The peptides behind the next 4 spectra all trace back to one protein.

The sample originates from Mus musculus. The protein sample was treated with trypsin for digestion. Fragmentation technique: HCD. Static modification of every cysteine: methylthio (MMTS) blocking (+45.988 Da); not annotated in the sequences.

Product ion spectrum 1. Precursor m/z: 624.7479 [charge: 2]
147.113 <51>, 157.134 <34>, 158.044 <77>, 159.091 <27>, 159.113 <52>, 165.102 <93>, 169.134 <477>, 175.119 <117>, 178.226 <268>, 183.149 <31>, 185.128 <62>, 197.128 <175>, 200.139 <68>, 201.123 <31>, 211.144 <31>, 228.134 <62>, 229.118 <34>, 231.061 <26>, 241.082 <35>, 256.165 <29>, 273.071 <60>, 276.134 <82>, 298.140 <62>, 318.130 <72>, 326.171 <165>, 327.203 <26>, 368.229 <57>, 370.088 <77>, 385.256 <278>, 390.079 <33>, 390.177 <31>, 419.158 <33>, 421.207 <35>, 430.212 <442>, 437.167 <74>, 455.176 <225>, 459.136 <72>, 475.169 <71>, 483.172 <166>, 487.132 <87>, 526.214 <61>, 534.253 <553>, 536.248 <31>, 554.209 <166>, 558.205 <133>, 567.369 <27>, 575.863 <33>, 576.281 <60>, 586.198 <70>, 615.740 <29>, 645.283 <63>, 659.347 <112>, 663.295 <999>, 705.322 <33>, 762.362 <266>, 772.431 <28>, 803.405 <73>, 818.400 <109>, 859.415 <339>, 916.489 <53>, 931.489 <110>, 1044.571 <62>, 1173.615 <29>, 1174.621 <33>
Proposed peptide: [-17.0265]-QECPVECPLR
Assignment confidence: very strong, 99%
Peak identities:
- 663.30: y5
- 534.25: y4
- 169.13: int PV-CO
- 430.21: y7++
- 859.42: y7
- 385.26: y3
- 762.36: y6
- 197.13: int PV
- 326.17: int PVE
- 558.21: a5
- 175.12: y1
- 487.13: b4
- 459.14: a4
- 475.17: int ECPV
- 586.20: b5
- 645.28: y5-H2O
- 368.23: y3-NH3
- 241.08: b2
- 421.21: y7-H2O++
- 229.12: int VE
- 390.08: b3
- 211.14: int PL
- 183.15: int PL-CO
- 201.12: int VE-CO
- 615.74: precursor-H2O++
Probable second peptide in the scan: FQNIVVEILIEHYEK [z=3] - y1 147.11, b2 276.13, b3 390.18, y4 576.28, y5 705.32, y6 818.40, y7 931.49, y8 1044.57, y9 1173.62

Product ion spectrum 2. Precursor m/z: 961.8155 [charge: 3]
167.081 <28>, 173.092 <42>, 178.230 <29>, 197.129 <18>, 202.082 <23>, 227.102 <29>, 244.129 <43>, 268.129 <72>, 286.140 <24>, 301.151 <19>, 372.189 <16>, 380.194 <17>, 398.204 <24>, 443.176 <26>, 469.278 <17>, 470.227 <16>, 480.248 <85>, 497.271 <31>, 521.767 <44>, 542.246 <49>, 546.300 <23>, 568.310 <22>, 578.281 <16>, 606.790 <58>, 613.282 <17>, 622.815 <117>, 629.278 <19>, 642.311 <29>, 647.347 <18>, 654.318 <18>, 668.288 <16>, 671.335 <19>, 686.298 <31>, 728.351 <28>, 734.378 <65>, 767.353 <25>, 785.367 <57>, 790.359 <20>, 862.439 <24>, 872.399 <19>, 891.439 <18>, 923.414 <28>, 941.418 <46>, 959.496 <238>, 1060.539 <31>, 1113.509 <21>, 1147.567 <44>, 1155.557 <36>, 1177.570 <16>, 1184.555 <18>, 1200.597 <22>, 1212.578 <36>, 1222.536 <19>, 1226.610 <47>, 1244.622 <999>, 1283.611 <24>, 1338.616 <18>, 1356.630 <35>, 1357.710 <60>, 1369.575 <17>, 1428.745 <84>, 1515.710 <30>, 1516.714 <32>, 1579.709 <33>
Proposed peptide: TAAPESEVSSPVSNVAIPSTPQSTGVNTR
Assignment confidence: very strong, 99%
Peak identities:
- 1244.62: y12
- 959.50: y9
- 622.82: y12++
- 480.25: y9++
- 1428.75: y14
- 268.13: int PST-H2O
- 734.38: y7
- 1357.71: y13
- 785.37: b8
- 542.25: int PESEV
- 1226.61: y12-H2O
- 941.42: b10-H2O
- 1147.57: y11
- 521.77: y10-H2O++
- 244.13: b3
- 173.09: b2
- 1155.56: b12
- 1356.63: b14
- 686.30: b7
- 1060.54: y10
- 497.27: int PVSNV
- 227.10: int PE
- 443.18: int PESE
- 767.35: b8-H2O
- 398.20: int PVSN
- 286.14: int PST
- 862.44: y8
- 202.08: int SN
- 546.30: y5
- 568.31: int PVSNVA
- 629.28: int PESEVS
- 301.15: int VSN
- 872.40: b9
- 647.35: y6
- 197.13: int PV
- 1338.62: b14-H2O
- 668.29: b7-H2O
- 372.19: int SNVA
- 470.23: b5

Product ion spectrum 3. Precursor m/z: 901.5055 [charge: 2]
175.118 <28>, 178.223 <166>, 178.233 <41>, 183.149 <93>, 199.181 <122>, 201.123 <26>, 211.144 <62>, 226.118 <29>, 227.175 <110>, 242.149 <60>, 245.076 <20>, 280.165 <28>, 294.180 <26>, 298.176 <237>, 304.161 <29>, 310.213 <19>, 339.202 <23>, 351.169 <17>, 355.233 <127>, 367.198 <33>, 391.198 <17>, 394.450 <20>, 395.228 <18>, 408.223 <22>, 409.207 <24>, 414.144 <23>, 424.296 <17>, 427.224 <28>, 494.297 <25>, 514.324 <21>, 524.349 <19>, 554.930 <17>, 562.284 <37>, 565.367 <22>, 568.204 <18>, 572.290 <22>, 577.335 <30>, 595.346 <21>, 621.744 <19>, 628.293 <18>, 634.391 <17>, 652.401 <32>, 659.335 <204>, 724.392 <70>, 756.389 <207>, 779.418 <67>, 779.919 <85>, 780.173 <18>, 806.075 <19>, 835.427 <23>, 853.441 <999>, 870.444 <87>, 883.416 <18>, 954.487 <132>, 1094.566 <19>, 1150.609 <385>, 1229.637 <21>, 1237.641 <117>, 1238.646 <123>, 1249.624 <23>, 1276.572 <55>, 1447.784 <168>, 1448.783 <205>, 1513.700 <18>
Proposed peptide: LLQPLSPVTPPPPSSGSK
Assignment confidence: very strong, 99%
Peak identities:
- 853.44: y9
- 1150.61: y12
- 298.18: int PLS
- 756.39: y8
- 1448.78: y15 isotope
- 659.34: y7
- 1447.78: y15
- 954.49: y10
- 355.23: b3
- 1238.65: y13 isotope
- 199.18: a2
- 1237.64: y13
- 227.18: b2
- 183.15: int PL-CO
- 779.92: y16-H2O++ isotope
- 724.39: y15++
- 779.42: y16-H2O++
- 211.14: int PL
- 242.15: int LQ
- 562.28: y6
- 652.40: b6
- 226.12: int QP
- 280.17: int PLS-H2O
- 427.22: y9++
- 201.12: int LS
- 494.30: int PLSPV
- 835.43: y9-H2O
- 339.20: int LQP
- 565.37: b5
- 595.35: int PLSPVT
- 395.23: int PLSP
- 634.39: b6-H2O

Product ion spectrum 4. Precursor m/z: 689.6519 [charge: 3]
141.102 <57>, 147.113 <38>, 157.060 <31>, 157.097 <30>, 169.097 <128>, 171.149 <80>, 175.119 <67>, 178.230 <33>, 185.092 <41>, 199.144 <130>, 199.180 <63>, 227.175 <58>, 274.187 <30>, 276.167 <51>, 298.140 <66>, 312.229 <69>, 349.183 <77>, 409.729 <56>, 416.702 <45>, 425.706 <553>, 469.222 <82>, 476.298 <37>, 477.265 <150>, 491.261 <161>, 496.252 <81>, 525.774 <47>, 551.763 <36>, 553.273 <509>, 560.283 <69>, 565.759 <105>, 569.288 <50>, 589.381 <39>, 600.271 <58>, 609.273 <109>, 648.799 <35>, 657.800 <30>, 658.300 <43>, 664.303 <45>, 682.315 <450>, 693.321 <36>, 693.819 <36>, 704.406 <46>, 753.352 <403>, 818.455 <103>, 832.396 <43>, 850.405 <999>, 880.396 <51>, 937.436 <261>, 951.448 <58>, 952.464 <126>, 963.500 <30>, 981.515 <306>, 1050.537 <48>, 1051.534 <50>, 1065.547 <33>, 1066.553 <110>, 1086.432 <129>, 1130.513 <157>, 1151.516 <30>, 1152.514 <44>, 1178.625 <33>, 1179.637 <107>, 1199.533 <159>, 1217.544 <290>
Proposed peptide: KPLHLDGGYCSPAEGFSSR
Assignment confidence: very strong, 99%
Peak identities:
- 850.41: y8
- 425.71: y8++
- 553.27: y5
- 682.32: y6
- 753.35: y7
- 981.52: b9
- 1217.54: b11
- 937.44: y9
- 491.26: b9++
- 1199.53: b11-H2O
- 1130.51: b10
- 1086.43: y10
- 169.10: int PA
- 609.27: b11++
- 565.76: b10++
- 818.46: b8
- 469.22: y9++
- 496.25: y4
- 349.18: y3
- 175.12: y1
- 298.14: int PAE
- 600.27: b11-H2O++
- 141.10: int PA-CO
- 409.73: b8++
- 704.41: b6
- 416.70: y8-H2O++
- 664.30: y6-H2O
- 658.30: b12++ isotope
- 832.40: y8-H2O
- 185.09: int SP
- 589.38: b5
- 476.30: b4
- 693.82: b13++ isotope
- 693.32: b13++
- 648.80: b12-H2O++
- 157.10: int SP-CO
- 657.80: b12++
- 963.50: b9-H2O

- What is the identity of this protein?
  Histone-lysine N-methyltransferase SETD5 (Setd5, Q5XJV7).

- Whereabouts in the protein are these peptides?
  TAAPESEVSSPVSNVAIPSTPQSTGVNTR (560-588), QECPVECPLR (715-724), LLQPLSPVTPPPPSSGSK (847-864), KPLHLDGGYCSPAEGFSSR (1010-1028).

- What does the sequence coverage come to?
  Covered: 76 of 1441 residues = 5%.